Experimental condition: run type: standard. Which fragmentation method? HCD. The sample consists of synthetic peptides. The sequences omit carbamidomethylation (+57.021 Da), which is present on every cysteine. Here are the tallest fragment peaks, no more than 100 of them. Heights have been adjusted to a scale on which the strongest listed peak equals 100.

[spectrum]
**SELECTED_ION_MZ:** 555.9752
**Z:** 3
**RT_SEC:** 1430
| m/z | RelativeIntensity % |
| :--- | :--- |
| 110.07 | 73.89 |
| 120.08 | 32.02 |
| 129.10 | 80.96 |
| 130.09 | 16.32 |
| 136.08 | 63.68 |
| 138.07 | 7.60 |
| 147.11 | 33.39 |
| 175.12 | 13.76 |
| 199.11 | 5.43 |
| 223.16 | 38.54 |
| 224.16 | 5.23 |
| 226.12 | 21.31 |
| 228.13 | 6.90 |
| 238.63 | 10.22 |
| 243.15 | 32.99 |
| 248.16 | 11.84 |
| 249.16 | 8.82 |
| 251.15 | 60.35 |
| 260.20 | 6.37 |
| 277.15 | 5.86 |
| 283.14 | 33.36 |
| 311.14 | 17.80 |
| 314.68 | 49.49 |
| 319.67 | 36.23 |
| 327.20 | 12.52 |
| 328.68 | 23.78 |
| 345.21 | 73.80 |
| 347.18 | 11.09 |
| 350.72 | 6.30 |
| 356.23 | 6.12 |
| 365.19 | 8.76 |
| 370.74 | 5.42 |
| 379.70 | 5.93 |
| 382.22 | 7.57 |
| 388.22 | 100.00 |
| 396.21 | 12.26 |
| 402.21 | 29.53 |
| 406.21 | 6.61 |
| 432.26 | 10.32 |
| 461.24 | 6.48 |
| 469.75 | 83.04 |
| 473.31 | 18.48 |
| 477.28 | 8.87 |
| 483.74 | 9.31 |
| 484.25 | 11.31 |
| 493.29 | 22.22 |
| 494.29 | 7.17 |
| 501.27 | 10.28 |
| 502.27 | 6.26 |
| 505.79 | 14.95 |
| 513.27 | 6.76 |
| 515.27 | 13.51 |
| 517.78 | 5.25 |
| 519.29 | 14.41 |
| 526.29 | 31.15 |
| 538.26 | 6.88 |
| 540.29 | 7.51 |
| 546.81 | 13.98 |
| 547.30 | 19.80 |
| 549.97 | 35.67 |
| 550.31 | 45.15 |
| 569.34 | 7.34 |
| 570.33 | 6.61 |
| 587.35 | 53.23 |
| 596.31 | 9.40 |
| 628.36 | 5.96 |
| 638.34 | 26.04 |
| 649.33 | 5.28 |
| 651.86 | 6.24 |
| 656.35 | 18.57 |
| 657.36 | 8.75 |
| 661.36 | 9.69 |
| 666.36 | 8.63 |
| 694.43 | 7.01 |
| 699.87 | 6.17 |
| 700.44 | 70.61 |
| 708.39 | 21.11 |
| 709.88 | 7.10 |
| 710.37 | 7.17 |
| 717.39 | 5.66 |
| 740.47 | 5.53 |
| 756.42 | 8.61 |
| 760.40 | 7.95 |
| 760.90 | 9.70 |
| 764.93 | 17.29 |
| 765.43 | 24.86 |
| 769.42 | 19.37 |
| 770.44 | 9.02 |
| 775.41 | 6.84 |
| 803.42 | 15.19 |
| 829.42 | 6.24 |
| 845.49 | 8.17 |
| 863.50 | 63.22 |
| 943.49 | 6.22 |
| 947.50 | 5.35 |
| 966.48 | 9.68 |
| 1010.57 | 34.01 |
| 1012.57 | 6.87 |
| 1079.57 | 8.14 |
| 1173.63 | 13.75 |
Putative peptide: HLNKYFYLNKPTK
Chance of being right: 0.99
PTMs: none
Molecular formula: C80H120N20O19
Calculated monoisotopic mass: 1664.9039 Da
Precursor error: -0.1 ppm
Precursor neutral mass: 1664.904 Da
Order taken from the database: none
Peak annotations: 110.07 -> imm(H), 120.08 -> imm(F), 129.10 -> y1-H2O, 130.09 -> y1-NH3, 136.08 -> imm(Y), 147.11 -> y1, 199.11 -> internal PT, 223.16 -> a2, 224.16 -> a2 isotope, 228.13 -> internal LN, 238.63 -> b4-NH3++, 243.15 -> internal NK, 248.16 -> y2, 249.16 -> internal YL-CO, 251.15 -> b2, 277.15 -> internal YL, 283.14 -> internal YF-CO, 311.14 -> internal YF, 319.67 -> b5-H2O++, 327.20 -> y3-H2O, 328.68 -> b5++, 345.21 -> y3, 347.18 -> b3-H2O, 350.72 -> y6++, 356.23 -> internal LNK, 365.19 -> b3, 402.21 -> b6++, 406.21 -> internal NKY, 432.26 -> y7++, 473.31 -> y4, 483.74 -> b7++, 484.25 -> b7++ isotope, 493.29 -> b4, 505.79 -> y8++, 519.29 -> internal LNKY, 540.29 -> b8++, 549.97 -> parent-H2O+++, 550.31 -> parent-H2O+++ isotope, 569.34 -> y5-H2O, 570.33 -> y5-NH3, 587.35 -> y5, 628.36 -> a5, 638.34 -> b5-H2O, 656.35 -> b5, 661.36 -> b10++, 699.87 -> y11-NH3++, 700.44 -> y6, 708.39 -> y11++, 709.88 -> b11++, 756.42 -> y12-NH3++, 760.40 -> b12++, 760.90 -> b12++ isotope, 764.93 -> y12++, 765.43 -> y12++ isotope, 803.42 -> b6, 845.49 -> y7-H2O, 863.50 -> y7, 966.48 -> b7, 1010.57 -> y8, 1079.57 -> b8, 1173.63 -> y9